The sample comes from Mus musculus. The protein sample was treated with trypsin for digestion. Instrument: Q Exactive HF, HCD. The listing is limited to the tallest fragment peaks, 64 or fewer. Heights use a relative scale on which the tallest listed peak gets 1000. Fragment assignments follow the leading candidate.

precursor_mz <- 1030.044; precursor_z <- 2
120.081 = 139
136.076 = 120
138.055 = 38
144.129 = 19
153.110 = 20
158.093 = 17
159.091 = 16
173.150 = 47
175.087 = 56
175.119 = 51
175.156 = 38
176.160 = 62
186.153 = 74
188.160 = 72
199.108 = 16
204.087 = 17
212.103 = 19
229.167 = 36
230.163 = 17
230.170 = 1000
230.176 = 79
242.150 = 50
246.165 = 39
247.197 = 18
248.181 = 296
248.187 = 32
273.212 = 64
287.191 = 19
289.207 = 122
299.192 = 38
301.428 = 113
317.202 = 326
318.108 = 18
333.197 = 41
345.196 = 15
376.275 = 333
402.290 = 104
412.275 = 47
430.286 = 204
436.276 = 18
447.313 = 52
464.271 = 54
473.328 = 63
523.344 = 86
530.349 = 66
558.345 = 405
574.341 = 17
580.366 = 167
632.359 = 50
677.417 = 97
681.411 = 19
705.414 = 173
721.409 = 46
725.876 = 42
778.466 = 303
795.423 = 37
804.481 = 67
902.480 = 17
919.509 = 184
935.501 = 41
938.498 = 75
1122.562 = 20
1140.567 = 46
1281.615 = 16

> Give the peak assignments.
m/z 120.081: immonium F
m/z 159.091: immonium W
m/z 199.108: int PT
m/z 230.170: whole tag
m/z 242.150: int IQ
m/z 289.207: a1
m/z 317.202: b1
m/z 318.108: int DW[Oxidation]
m/z 376.275: y1
m/z 402.290: a2
m/z 412.275: b2-18
m/z 430.286: b2
m/z 523.344: y2
m/z 530.349: a3
m/z 558.345: b3
m/z 580.366: y3
m/z 677.417: a4
m/z 681.411: y4
m/z 705.414: b4
m/z 778.466: y5
m/z 804.481: b5
m/z 902.480: b6-17
m/z 919.509: b6
m/z 938.498: y6
m/z 1122.562: y7-18
m/z 1140.567: y7
m/z 1281.615: b8

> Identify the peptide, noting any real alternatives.
[TMT6plex]-SIQFVDW[Oxidation]C[Carbamidomethyl]PTGFK[TMT6plex]
Match probability: 90%

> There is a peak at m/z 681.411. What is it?
At m/z 681.411 the ion is y4, which denotes the last 4 residues (TGFK), charge 1+.